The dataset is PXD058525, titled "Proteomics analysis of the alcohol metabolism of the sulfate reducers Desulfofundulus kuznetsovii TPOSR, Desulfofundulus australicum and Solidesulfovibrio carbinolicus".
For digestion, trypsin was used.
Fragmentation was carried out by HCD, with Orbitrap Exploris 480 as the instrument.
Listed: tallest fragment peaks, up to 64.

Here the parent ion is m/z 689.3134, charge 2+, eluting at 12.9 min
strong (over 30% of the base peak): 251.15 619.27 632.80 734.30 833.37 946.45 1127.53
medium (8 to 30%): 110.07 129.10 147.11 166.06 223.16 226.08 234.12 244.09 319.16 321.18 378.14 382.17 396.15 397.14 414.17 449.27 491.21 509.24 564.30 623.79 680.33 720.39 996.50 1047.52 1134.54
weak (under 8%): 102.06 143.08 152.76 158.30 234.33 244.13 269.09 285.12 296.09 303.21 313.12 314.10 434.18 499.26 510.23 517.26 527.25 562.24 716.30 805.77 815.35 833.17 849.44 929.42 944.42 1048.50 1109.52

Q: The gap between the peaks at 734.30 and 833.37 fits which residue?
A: The gap comes to 99.07. The residue that fits is valine (V), residue mass 99.07.

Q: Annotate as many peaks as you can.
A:
m/z 102.06: a(1)
m/z 129.10: y(1)-H2O
m/z 147.11: y(1)
m/z 226.08: b(2)-H2O
m/z 244.09: b(2)
m/z 313.12: b(3)-H2O
m/z 314.10: b(3)-NH3
m/z 319.16: y(3)
m/z 414.17: b(4)-H2O
m/z 491.21: y(5)
m/z 527.25: b(5)-H2O
m/z 619.27: y(7)
m/z 734.30: y(8)
m/z 815.35: y(9)-H2O
m/z 833.37: y(9)
m/z 929.42: y(10)-NH3
m/z 946.45: y(10)

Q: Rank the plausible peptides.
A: {"ENSTIVDGAGDGDK": "confident, 99%"}

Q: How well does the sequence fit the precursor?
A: By calculation the m/z is 689.3101, which means an error of +4.8 ppm.

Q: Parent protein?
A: Chaperonin GroEL (groL, A0A4V0YRB5, Solidesulfovibrio carbinolicus), residues 328 to 341.